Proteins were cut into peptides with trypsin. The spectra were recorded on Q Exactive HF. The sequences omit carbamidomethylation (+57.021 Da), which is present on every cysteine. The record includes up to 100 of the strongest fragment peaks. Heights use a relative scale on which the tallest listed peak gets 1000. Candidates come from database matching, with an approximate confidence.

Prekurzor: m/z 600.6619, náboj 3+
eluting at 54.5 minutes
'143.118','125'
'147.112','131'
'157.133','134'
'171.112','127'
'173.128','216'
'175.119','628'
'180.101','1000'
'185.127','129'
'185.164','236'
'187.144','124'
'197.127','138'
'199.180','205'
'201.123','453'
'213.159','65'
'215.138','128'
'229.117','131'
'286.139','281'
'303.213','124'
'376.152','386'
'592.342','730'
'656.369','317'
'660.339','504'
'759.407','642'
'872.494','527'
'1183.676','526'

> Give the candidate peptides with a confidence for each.
LM(ox)DLGAPTIIVNNEKR
Estimated confidence: 0.98

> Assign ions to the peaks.
592.34	y10++
759.41	y6
175.12	y1
872.49	y7
1183.68	y10
660.34	y5
201.12	DL-CO internal
376.15	b3
656.37	y12++
286.14	DLG internal
185.16	IV-CO internal
197.13	b2-CH4SO
229.12	DL internal
215.14	TI internal
171.11	LG internal
143.12	LG-CO internal
187.14	TI-CO internal
303.21	y2
213.16	IV internal

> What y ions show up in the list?
y1, y2, y5, y6, y7, y10 and y12.